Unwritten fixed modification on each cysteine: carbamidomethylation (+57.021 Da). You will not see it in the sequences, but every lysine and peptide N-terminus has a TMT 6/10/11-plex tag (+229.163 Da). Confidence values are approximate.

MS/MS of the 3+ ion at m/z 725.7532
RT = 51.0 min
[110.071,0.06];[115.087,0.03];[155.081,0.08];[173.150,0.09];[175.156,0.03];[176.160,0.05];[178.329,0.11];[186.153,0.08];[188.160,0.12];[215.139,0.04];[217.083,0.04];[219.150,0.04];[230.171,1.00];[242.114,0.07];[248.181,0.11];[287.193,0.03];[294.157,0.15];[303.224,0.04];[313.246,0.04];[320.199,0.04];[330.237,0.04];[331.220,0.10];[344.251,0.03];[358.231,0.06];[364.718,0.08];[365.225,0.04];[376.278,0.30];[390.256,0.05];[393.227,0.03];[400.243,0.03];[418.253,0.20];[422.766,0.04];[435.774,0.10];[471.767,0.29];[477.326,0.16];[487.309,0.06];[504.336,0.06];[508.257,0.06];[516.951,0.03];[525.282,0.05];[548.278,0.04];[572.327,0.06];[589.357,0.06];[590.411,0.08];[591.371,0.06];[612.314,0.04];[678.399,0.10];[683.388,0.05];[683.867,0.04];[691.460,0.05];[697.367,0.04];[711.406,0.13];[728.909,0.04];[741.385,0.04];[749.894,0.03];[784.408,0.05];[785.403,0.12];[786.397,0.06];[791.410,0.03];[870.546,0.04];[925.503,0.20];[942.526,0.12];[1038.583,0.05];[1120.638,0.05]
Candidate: TSPGRVDLPGSSTTLTK
P(correct): 0.99
PTMs: only the fixed ones | Elemental formula: C88[13C]8H165N23[15N]2O31 | Theoretical neutral mass: 2174.2312 Da | Error: +3.0 ppm | Matched intensity: 57% | Protein: Sorbin and SH3 domain-containing protein 2 (SORBS2, O94875) | Position in protein: 277-293 | Protein's organism: Homo sapiens
Ion assignments:
[110.071,0.06] <?>;[115.087,0.03] <?>;[155.081,0.08] <?>;[173.150,0.09] <?>;[175.156,0.03] <?>;[176.160,0.05] <?>;[178.329,0.11] <?>;[186.153,0.08] <?>;[188.160,0.12] <?>;[215.139,0.04] <?>;[217.083,0.04] <?>;[219.150,0.04] <?>;[230.171,1.00] <intact tag>;[242.114,0.07] <internal SPG>;[248.181,0.11] <?>;[287.193,0.03] <y3-NH3^2>;[294.157,0.15] <?>;[303.224,0.04] <a1>;[313.246,0.04] <?>;[320.199,0.04] <?>;[330.237,0.04] <?>;[331.220,0.10] <b1>;[344.251,0.03] <?>;[358.231,0.06] <?>;[364.718,0.08] <b5^2>;[365.225,0.04] <?>;[376.278,0.30] <y1>;[390.256,0.05] <a2>;[393.227,0.03] <?>;[400.243,0.03] <b2-H2O>;[418.253,0.20] <b2>;[422.766,0.04] <?>;[435.774,0.10] <?>;[471.767,0.29] <b7^2>;[477.326,0.16] <y2>;[487.309,0.06] <a3>;[504.336,0.06] <?>;[508.257,0.06] <?>;[516.951,0.03] <?>;[525.282,0.05] <internal PGRVD>;[548.278,0.04] <?>;[572.327,0.06] <b4>;[589.357,0.06] <?>;[590.411,0.08] <y3>;[591.371,0.06] <?>;[612.314,0.04] <?>;[678.399,0.10] <?>;[683.388,0.05] <?>;[683.867,0.04] <b12-NH3^2>;[691.460,0.05] <y4>;[697.367,0.04] <?>;[711.406,0.13] <b5-NH3>;[728.909,0.04] <?>;[741.385,0.04] <?>;[749.894,0.03] <?>;[784.408,0.05] <?>;[785.403,0.12] <?>;[786.397,0.06] <?>;[791.410,0.03] <?>;[870.546,0.04] <?>;[925.503,0.20] <b7-NH3>;[942.526,0.12] <b7>;[1038.583,0.05] <b8-NH3>;[1120.638,0.05] <y9>

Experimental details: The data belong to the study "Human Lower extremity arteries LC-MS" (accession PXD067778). This one is from Homo sapiens. Experimental condition: material: lower extremity artery. Enzyme: trypsin. How were the spectra acquired? On TripleTOF 5600, using HCD.